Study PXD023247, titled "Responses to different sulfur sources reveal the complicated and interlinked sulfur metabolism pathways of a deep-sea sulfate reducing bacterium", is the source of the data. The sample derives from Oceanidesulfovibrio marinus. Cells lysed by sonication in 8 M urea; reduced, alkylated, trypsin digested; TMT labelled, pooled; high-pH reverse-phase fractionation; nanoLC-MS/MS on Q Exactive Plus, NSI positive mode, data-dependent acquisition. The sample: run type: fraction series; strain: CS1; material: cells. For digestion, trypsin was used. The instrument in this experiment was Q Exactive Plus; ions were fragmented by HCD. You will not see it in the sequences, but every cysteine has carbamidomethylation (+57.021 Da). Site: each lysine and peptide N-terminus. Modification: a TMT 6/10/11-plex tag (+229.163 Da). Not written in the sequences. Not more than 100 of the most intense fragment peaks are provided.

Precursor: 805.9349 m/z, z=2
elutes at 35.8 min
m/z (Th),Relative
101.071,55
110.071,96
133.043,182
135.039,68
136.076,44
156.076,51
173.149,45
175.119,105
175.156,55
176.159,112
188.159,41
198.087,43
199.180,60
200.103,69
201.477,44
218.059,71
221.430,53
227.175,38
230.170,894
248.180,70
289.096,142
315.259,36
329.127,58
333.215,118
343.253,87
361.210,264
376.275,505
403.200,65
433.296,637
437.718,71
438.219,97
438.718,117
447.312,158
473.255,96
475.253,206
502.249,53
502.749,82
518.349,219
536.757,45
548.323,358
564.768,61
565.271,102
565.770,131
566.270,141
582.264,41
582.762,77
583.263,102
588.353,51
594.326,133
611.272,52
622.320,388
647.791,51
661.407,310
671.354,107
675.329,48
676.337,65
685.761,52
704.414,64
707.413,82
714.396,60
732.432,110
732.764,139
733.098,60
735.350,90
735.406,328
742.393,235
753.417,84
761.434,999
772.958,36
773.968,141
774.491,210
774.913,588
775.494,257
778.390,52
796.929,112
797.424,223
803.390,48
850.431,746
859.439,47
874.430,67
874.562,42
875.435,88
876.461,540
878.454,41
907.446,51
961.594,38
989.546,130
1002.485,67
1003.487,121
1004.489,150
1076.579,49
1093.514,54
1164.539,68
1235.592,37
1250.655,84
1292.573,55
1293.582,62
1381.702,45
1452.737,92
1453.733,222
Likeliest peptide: MNFIN[Deamidated]GGEAAK (confidence 0.99)
Share of listed intensity explained: 45%
Bond coverage: 9 of 10
Protein match: ABC transporter ATP-binding protein (DQK91_11135, A0A6P1ZG30)
Residues: 239-249
Neutral mass: 1609.855 Da
Order taken from the database: G7-E8
Annotation: 376.275 y1, 447.312 y2, 518.349 y3, 704.414 y5, 761.434 y6, 876.461 y7, 989.546 y8, 1250.655 y10, 361.210 b1, 475.253 b2, 622.320 b3, 735.406 b4, 850.431 b5, 907.446 b6, 1093.514 b8, 1235.592 b10, 859.439 y7-NH3, 333.215 a1, 594.326 a3, 707.413 a4, 796.929 precursor-H2O^2, 797.424 precursor-NH3^2, 230.170 tag ion